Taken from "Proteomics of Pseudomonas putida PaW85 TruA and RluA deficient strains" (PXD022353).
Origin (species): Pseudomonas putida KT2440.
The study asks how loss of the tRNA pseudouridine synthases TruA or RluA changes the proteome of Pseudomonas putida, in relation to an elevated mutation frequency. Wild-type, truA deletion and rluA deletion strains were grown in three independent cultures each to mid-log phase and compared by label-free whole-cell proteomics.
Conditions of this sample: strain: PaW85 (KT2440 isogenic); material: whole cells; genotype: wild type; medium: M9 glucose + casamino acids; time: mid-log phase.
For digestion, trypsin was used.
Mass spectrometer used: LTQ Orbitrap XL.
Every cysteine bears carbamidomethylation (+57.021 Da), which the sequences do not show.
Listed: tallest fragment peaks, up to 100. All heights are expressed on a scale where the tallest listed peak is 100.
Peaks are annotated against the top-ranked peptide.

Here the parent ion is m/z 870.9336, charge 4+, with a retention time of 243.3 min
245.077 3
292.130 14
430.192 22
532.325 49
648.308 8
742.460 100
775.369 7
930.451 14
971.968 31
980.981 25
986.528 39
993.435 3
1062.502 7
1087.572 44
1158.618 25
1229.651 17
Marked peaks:
532.325: y(4)
742.460: y(6) +PL
986.528: y(8) +DE
1087.572: y(9) +T
1158.618: y(10) +A
1229.651: y(11) +A
430.192: b(4)
930.451: b(17) 2+
980.981: b(18) 2+ +T
1062.502: b(19) 2+ +Y
971.968: b(18)-H2O 2+
245.077: internal ED
292.130: internal YQ
Hits:
  ADKDPEDALQSLKDFSVTYQAATDEPLPLFR (strong, 90%)
Calculated mass: 3479.7096 Da; Error: -1.2 ppm; Matched intensity: 95%; Bonds covered: 10 of 30; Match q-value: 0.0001; Protein match: DUF934 domain-containing protein (PP_2370, Q88KC0); Location: 132-162; Organism: Pseudomonas putida; Order not shown by the fragments: A1-D4, P5-V17, D24-E25, P26-L27, P28-R31